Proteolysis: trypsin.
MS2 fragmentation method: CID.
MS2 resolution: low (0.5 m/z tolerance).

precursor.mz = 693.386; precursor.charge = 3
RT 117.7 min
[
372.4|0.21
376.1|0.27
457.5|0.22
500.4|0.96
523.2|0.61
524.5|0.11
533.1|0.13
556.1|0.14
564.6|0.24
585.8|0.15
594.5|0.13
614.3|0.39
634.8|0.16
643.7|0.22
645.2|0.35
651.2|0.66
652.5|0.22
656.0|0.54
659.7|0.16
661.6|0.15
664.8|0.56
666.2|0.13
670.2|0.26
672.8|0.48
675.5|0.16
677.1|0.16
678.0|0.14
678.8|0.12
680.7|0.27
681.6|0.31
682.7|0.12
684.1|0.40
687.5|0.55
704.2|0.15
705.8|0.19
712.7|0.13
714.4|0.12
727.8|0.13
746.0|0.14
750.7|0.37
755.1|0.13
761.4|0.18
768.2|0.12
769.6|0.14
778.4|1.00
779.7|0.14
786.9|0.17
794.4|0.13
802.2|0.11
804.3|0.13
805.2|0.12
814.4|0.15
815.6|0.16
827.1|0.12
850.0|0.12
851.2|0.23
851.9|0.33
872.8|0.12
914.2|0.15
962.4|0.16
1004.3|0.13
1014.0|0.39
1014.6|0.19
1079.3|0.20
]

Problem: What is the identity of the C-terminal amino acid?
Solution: K, lysine.

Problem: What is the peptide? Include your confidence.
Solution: [TMT6plex]-RPQSWDEVTVQFK[TMT6plex]
Confidence in the match: confident

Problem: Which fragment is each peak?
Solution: [(376.1, "y1"), (500.4, "b6++"), (523.2, "y2"), (564.6, "b7++"), (614.3, "b8++"), (651.2, "y3"), (664.8, "b9++"), (687.5, "p-H2O+++"), (714.4, "b10++"), (778.4, "b11++"), (851.2, "y5"), (851.9, "b12++"), (1079.3, "y7")]

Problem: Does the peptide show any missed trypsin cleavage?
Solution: Count: 0.

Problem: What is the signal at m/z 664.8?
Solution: The ion b9++ accounts for m/z 664.8: the first 9 residues (RPQSWDEVT), charge 2+.